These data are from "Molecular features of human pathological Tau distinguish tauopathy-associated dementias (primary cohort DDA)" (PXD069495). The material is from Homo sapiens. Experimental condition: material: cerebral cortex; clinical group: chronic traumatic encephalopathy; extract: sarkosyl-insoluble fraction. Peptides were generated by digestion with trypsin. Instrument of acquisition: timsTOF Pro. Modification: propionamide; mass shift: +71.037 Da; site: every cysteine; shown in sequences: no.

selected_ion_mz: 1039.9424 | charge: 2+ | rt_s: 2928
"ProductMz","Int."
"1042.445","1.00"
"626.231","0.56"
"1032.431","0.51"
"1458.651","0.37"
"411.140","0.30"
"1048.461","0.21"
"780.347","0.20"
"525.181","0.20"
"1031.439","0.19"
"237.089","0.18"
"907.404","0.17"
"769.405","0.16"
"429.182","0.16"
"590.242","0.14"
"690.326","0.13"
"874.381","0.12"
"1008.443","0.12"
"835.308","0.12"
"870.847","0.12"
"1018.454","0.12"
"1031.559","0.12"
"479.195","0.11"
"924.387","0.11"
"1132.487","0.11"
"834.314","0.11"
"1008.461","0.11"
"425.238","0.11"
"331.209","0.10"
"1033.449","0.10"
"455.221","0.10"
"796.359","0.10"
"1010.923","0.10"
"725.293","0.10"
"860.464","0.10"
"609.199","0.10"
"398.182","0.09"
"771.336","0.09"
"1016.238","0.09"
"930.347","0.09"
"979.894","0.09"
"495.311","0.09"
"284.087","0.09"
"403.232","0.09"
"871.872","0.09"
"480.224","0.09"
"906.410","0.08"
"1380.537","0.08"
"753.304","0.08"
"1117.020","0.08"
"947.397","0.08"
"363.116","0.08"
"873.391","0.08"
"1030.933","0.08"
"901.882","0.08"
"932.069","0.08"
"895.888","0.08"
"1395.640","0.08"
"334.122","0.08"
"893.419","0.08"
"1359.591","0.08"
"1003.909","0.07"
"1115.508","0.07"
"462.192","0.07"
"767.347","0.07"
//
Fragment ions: 331.209 (y3), 334.122 (b2), 398.182 (b3-CH4SO), 590.242 (b5), 690.326 (y6), 834.314 (b7), 873.391 (y16++), 947.397 (b8), 1030.933 (parent-H2O++), 1031.439 (y9), 1132.487 (y10)
Top hit: WM(ox)QGAEDLTPEDDM(ox)PVGR
Reliability: 90%
Runners-up: -
Modified residues: oxidation on M2 and oxidation on M14; Molecular formula: C86H131N23O33S2; Monoisotopic mass: 2077.8721 Da; Bond coverage: 7 of 17; From protein: Receptor-type tyrosine-protein phosphatase S (PTPRS, Q13332); Position in protein: 278-295; Species: Homo sapiens; Measured neutral mass: 2077.870 Da